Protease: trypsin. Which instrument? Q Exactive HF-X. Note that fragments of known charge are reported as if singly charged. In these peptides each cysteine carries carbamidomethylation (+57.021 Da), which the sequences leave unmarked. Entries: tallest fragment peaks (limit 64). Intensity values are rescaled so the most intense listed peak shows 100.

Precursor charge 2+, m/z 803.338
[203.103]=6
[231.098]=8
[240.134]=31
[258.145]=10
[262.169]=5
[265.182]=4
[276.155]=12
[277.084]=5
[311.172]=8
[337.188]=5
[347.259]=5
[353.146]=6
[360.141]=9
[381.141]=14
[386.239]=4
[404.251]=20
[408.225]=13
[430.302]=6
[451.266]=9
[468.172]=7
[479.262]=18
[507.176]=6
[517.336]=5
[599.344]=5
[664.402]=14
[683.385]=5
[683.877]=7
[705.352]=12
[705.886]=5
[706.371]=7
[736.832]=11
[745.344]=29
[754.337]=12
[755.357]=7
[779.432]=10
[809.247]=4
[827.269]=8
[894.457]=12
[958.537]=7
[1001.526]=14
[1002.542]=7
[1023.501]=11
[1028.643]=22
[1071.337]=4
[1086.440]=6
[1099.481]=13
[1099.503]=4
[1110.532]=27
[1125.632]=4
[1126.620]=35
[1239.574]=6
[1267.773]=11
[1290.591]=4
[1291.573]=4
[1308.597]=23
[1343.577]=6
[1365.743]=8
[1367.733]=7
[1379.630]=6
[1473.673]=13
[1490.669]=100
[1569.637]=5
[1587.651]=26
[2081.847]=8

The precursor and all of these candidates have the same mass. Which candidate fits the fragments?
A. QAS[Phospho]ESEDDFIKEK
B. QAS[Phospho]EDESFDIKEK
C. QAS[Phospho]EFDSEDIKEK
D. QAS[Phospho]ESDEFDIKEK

Candidate A. Matched b and y ions: 9 for A, 6 for B, 5 for C and 7 for D.

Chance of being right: 99%
Matched peaks:
1110.532: y9
1308.597: y11-H3PO4
404.251: y3
664.402: y5
894.457: y7
276.155: y2
1023.501: y8
258.145: y2-H2O
779.432: y6
1239.574: y10
507.176: internal-EDDF
1379.630: y12-H3PO4
517.336: y4
386.239: y3-H2O
1071.337: b9-H2O